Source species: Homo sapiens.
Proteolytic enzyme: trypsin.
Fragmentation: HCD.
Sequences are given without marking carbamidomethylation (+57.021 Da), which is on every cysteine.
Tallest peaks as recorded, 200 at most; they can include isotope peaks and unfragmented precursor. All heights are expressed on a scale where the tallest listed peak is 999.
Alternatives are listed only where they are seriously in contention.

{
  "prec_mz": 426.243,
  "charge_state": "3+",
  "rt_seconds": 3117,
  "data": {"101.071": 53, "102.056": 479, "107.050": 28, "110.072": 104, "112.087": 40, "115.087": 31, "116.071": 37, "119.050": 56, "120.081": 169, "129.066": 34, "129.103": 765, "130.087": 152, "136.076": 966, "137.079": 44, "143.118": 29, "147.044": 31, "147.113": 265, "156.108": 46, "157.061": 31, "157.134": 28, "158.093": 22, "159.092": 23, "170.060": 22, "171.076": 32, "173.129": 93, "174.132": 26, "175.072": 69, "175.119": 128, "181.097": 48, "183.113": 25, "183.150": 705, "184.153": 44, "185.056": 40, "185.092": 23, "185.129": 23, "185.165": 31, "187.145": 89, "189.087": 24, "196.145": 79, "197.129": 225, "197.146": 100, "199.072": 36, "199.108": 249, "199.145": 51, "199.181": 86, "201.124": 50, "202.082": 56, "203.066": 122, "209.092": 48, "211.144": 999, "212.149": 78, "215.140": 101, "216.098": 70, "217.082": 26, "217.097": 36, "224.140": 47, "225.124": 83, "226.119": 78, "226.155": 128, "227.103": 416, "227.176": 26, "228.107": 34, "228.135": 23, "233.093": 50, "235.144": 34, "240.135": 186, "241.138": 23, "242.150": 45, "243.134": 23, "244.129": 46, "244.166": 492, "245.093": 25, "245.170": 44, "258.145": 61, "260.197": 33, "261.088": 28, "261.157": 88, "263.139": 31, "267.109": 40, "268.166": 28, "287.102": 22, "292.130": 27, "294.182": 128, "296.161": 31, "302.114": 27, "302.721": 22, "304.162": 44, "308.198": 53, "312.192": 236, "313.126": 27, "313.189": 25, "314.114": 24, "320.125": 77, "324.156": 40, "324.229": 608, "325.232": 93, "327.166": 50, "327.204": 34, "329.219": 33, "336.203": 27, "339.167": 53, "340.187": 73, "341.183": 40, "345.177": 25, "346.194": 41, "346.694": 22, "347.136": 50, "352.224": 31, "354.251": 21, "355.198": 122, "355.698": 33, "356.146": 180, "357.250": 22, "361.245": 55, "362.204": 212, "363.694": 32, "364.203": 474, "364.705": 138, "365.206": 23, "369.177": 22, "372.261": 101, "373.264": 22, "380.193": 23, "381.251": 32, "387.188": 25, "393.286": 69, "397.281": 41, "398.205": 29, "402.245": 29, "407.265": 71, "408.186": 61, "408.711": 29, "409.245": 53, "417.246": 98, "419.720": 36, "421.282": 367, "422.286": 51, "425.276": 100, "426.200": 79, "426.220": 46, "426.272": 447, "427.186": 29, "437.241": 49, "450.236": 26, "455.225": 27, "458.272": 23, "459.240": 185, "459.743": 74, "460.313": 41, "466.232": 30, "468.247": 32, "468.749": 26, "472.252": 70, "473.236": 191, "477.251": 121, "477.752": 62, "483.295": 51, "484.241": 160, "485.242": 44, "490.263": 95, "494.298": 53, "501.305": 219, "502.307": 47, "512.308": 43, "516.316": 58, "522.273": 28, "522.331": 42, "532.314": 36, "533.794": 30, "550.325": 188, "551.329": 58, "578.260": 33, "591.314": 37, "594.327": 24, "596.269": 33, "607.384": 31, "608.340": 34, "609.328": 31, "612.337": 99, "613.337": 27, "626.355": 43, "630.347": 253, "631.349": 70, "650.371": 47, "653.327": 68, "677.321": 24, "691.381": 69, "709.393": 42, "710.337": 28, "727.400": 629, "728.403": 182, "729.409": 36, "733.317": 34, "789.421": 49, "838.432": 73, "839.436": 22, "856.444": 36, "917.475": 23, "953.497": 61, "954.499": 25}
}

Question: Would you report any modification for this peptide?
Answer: No, nothing to report.

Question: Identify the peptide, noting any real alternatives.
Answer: PLLPEPEEKPK (0.99)

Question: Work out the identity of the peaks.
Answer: 102.056 immonium E | 129.103 y1-18 | 130.087 y1-17 | 147.113 y1 | 183.150 a2 | 184.153 a2 isotope | 199.108 int PE-28 | 199.181 int LL-28 | 209.092 int PE-18 | 211.144 b2 | 212.149 b2 isotope | 226.155 y2-18 | 227.103 int PE | 227.176 int LL | 228.107 int PE isotope | 240.135 int EK-18 | 241.138 int EK-18 isotope | 242.150 y4-18(2+) | 244.166 y2 | 245.170 y2 isotope | 258.145 int EK | 324.156 int PEP | 324.229 b3 | 325.232 b3 isotope | 340.187 int LPE | 354.251 y3-18 | 355.198 y6-18(2+) | 355.698 y6-18(2+) isotope | 356.146 int EPE | 364.203 y6(2+) | 364.705 y6(2+) isotope | 365.206 y6(2+) 2nd isotope | 369.177 int EEK-18 | 372.261 y3 | 373.264 y3 isotope | 387.188 int EEK | 393.286 a4 | 419.720 y7-18(2+) | 421.282 b4 | 422.286 b4 isotope | 437.241 int LPEP | 468.247 y8-18(2+) | 468.749 y8-18(2+) isotope | 477.251 y8(2+) | 477.752 y8(2+) isotope | 483.295 y4-18 | 484.241 int PEEK | 485.242 int PEEK isotope | 501.305 y4 | 502.307 y4 isotope | 522.331 a5 | 532.314 b5-18 | 533.794 y9(2+) | 550.325 b5 | 551.329 b5 isotope | 612.337 y5-18 | 613.337 y5-18 isotope | 630.347 y5 | 631.349 y5 isotope | 709.393 y6-18 | 710.337 int PEPEEK | 727.400 y6 | 728.403 y6 isotope | 729.409 y6 2nd isotope | 838.432 y7-18 | 839.436 y7-18 isotope | 856.444 y7 | 953.497 y8 | 954.499 y8 isotope

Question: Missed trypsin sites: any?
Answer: Count: 0.

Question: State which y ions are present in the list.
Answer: y1, y2, y3, y4, y5, y6, y7, y8 and y9.

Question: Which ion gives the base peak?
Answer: The ion at m/z 211.144 is b2, corresponding to the first 2 residues (PL), charge 1+.